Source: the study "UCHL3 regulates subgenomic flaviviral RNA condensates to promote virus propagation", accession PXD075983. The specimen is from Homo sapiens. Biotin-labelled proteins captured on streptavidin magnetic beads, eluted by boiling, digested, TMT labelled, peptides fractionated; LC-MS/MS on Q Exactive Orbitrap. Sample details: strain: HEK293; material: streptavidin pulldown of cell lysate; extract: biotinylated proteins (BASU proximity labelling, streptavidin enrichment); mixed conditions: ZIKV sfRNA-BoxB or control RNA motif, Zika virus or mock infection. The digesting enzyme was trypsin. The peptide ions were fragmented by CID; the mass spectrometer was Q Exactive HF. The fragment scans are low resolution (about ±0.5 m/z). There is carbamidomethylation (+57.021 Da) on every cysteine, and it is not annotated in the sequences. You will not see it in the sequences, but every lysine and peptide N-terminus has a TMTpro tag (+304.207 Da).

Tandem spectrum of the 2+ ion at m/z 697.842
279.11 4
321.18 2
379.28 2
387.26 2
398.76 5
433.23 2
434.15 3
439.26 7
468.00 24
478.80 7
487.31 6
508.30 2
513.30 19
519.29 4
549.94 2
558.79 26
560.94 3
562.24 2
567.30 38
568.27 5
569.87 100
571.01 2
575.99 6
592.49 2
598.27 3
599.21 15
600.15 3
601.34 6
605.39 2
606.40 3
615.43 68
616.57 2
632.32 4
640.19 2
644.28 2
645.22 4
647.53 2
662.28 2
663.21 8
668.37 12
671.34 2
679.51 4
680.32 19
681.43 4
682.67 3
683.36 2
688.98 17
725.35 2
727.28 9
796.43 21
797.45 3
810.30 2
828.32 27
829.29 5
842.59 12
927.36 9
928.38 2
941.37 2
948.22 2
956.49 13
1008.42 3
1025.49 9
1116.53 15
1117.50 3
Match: YVTGACCLF, 99%
Formula: C56[13C]7H96N12[15N]2O17S2 | Calculated mass: 1393.6695 Da | Explained intensity: 35% | Bond coverage: 7 of 8 | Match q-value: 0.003 | From protein: Cyclin-K (CCNK, O75909) | Precursor neutral mass: 1393.669 Da
Fragment ions:
279.11: y2
439.26: y3
567.30: b2
568.27: b2+i
599.21: y4
600.15: y4+i
668.37: b3
688.98: precursor-18^2
725.35: b4
727.28: y6
796.43: b5
797.45: b5+i
810.30: y7-18
828.32: y7
829.29: y7+i
927.36: y8
928.38: y8+i
956.49: b6
1116.53: b7
1117.50: b7+i